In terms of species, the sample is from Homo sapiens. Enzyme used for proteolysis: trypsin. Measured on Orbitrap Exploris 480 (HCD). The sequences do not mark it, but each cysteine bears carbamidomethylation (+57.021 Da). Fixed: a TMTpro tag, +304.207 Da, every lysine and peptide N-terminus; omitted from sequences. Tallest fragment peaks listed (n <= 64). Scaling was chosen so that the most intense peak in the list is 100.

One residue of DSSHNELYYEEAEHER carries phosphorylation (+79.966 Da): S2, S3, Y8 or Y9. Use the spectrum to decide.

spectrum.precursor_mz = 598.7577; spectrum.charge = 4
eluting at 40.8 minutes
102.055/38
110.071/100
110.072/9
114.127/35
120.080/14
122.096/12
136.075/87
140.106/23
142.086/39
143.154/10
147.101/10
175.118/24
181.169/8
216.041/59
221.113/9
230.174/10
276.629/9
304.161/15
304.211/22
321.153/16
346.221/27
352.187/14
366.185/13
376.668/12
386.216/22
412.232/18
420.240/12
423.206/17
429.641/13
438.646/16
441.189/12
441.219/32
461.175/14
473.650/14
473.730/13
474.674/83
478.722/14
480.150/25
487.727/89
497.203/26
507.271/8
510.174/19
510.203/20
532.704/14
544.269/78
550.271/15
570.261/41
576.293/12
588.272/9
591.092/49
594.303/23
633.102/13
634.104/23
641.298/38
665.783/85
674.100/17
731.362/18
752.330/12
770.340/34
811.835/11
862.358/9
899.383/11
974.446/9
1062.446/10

On the basis of b(8)++ at 665.783 and y(8) at 1062.446, the site that fits is Y8, not Y9. Modification at Y8 explains b(6)++ at 487.727, b(7)++ at 544.269 and b(3) at 594.303; modification at S3 does not. Agreement with b(6)++ at 487.727, b(7)++ at 544.269 and b(3) at 594.303 is found for Y8 but not for S2. Localized to Y8: DSSHNELY(ph)YEEAEHER.

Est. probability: 98%
Peak annotations:
ion	m/z
y(1) +R	175.118
y(2) +E	304.161
y(3) +H	441.219
y(3)++	221.113
y(4) +E	570.261
y(5) +A	641.298
y(5)++	321.153
y(6) +E	770.340
y(7) +E	899.383
y(8) +Y	1062.446
b(1) +D	420.240
b(2) +S	507.271
b(3) +S	594.303
b(4) +H	731.362
b(4)++	366.185
b(5)++ +N	423.206
b(6) +E	974.446
b(6)++	487.727
b(7)++ +L	544.269
b(8)++ +Y(ph)	665.783
b(10)++ +YE	811.835
y(4)-H2O++	276.629
y(6)-H2O	752.330
y(6)-H2O++	376.668
y(7)-H2O++	441.189
b(3)-H2O	576.293
b(6)-H2O++	478.722
imm E	102.055
imm H	110.071
imm Y	136.075
imm Y(ph)	216.041